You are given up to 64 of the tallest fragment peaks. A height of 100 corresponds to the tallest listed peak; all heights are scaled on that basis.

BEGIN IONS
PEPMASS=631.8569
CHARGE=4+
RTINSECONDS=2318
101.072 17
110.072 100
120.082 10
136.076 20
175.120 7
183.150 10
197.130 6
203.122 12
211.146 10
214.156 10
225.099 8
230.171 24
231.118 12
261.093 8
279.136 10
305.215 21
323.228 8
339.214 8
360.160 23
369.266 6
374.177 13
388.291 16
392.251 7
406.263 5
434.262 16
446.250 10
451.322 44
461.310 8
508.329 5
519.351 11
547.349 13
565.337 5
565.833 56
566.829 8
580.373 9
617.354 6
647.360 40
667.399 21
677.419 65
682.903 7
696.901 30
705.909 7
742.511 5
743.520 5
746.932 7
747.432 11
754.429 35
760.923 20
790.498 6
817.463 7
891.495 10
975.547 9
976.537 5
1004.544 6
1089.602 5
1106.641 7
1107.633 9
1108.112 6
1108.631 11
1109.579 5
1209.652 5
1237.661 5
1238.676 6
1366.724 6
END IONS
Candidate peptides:
1. [TMTpro]-K[TMTpro]FMDYVQLHSTDK[TMTpro] (99%)
Mods: a TMTpro tag on the N-terminus, a TMTpro tag on K1 and a TMTpro tag on K13; Calculated monoisotopic mass: 2523.3977 Da; Error: +0.3 ppm; Source protein: SH3 and multiple ankyrin repeat domains protein 3 (Shank3, Q4ACU6); Protein positions: 118-130; Neutral mass: 2523.398 Da
Matched peaks: imm Q (101.072); imm H (110.072); imm F (120.082); imm Y (136.076); int(HS) (225.099); intact tag (305.215); b1(2+) (369.266); y5(2+) (446.250); y1 (451.322); b3(2+) (508.329); b4(2+) (565.833); y7(2+) (566.829); b5(2+) (647.360); y3 (667.399); b6(2+) (696.901); y4 (754.429); b7(2+) (760.923); b8(2+) (817.463); y5 (891.495)

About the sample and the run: Sampled organism(s): Mus musculus. Conditions of this sample: material: medial prefrontal cortex. Protein digestion was performed with trypsin. Note that the instrument was Orbitrap Fusion Lumos.